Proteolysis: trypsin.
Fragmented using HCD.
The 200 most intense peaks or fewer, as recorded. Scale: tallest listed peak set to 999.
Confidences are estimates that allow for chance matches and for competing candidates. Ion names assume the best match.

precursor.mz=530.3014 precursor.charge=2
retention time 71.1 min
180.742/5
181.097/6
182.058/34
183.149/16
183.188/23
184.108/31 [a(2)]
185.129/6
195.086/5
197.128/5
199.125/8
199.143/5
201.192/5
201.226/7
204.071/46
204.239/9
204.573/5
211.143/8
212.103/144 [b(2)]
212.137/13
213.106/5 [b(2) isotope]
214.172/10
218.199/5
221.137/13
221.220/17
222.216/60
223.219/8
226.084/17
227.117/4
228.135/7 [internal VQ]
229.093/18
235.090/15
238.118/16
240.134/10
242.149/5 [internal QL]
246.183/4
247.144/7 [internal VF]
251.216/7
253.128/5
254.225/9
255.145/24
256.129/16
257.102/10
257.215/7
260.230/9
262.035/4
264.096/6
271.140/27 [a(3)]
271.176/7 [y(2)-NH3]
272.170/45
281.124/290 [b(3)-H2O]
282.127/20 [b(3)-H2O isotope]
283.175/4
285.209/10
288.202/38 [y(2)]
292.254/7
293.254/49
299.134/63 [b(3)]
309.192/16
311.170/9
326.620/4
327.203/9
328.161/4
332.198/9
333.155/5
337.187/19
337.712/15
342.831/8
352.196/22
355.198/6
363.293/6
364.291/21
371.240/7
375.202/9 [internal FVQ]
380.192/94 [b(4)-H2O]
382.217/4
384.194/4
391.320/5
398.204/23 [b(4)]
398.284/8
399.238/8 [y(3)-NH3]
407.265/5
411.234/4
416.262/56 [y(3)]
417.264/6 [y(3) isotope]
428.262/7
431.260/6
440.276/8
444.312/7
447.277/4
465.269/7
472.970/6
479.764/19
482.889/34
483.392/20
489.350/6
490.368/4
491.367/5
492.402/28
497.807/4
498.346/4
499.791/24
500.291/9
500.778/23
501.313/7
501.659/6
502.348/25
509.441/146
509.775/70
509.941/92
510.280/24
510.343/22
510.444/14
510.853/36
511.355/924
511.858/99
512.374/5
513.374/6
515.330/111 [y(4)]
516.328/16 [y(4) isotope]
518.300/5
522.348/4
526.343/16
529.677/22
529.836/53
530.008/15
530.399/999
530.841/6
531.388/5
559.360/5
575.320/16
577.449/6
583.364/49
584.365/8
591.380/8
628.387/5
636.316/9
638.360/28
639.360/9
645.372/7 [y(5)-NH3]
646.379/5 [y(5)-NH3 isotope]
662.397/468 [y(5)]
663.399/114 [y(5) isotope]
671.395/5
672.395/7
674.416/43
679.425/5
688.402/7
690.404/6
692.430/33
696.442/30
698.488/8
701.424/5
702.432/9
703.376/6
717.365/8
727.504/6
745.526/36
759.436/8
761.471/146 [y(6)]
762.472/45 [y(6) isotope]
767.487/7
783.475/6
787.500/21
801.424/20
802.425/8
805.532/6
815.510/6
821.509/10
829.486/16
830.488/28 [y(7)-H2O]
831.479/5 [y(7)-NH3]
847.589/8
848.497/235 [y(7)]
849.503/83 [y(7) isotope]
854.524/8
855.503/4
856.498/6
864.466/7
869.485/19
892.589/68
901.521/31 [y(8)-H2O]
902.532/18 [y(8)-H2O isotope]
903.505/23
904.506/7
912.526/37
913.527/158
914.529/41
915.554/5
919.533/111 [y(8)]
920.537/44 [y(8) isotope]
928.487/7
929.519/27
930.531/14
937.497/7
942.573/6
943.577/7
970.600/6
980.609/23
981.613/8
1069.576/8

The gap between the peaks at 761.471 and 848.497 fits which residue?
That is a gap of 87.026, so it matches serine (S) (residue mass 87.032).

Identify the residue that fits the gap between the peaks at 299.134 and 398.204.
gap=99.070; residue=valine (V); residue mass=99.068

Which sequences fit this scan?
(+43.01)-PASVFVQLR
Posterior probability: 99%

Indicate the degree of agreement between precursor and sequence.
Theoretical m/z 530.3009; mass error +0.9 ppm.

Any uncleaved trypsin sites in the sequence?
The peptide contains none.

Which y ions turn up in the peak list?
y2, y3, y4, y5, y6, y7 and y8.

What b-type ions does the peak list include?
b2, b3 and b4.